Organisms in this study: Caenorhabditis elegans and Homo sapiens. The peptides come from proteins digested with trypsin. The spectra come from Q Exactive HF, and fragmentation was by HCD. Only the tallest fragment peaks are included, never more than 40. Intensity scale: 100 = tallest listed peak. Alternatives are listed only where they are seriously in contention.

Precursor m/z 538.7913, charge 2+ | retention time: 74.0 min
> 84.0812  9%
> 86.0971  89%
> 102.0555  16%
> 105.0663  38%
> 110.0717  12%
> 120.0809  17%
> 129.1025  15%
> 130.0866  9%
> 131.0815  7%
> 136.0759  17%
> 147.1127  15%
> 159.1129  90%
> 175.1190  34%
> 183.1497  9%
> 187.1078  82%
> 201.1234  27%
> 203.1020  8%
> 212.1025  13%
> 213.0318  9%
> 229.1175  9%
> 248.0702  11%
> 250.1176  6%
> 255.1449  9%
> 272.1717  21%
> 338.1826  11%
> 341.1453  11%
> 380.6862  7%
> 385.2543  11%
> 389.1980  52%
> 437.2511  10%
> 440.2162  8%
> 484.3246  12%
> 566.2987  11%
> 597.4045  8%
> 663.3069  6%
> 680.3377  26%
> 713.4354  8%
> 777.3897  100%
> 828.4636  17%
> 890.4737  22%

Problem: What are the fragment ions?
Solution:
175.1190 y1 +R
338.1826 y2 +Y
437.2511 y3 +V
566.2987 y4 +E
680.3377 y5 +N
777.3897 y6 +P
389.1980 y6(2+)
890.4737 y7 +L
187.1078 b2 +SV
663.3069 y5-NH3
380.6862 y6-NH3(2+)
159.1129 a2
201.1234 int. EV-CO
212.1025 int. PN
229.1175 int. EV
341.1453 int. PNE
440.2162 int. PNEV
86.0971 L/I immonium
102.0555 E immonium
136.0759 Y immonium

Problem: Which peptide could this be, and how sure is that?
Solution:
1) SVLPNEVYR: 0.99